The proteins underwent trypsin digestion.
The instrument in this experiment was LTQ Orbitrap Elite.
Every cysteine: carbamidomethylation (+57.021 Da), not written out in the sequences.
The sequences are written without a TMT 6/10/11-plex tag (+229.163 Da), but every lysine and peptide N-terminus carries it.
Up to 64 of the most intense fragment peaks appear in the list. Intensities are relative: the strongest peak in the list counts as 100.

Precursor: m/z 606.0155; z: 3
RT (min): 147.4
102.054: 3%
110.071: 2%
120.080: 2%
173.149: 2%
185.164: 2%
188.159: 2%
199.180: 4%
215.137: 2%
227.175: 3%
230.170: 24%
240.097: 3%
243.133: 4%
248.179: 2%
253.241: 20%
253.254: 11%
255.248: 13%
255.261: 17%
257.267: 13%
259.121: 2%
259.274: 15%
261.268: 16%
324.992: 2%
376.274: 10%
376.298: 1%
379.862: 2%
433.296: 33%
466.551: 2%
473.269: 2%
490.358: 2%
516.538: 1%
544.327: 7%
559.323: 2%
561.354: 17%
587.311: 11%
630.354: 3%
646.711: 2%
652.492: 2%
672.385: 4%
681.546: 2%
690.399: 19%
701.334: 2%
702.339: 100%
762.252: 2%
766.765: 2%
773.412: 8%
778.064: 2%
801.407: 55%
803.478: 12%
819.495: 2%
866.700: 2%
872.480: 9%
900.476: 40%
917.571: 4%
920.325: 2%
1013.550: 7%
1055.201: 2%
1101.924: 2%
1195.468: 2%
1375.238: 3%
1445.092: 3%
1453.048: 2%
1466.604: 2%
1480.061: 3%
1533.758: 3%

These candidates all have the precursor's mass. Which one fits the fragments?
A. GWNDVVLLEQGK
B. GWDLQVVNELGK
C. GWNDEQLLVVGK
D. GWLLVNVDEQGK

(A)
Ion types: b and y; matched: 12 for A, 4 for B, 6 for C and 6 for D.

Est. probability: 99%
Peak labels: {"Imm-E": 102.054, "int. LL-CO": 199.180, "int. LE-CO": 215.137, "int. LL": 227.175, "tag ion": 230.170, "int. LE": 243.133, "y1": 376.274, "y2": 433.296, "b2": 473.269, "y3-NH3": 544.327, "a3": 559.323, "y3": 561.354, "b3": 587.311, "y10++": 672.385, "y4": 690.399, "b4": 702.339, "a5": 773.412, "b5": 801.407, "y5": 803.478, "a6": 872.480, "b6": 900.476, "b7": 1013.550}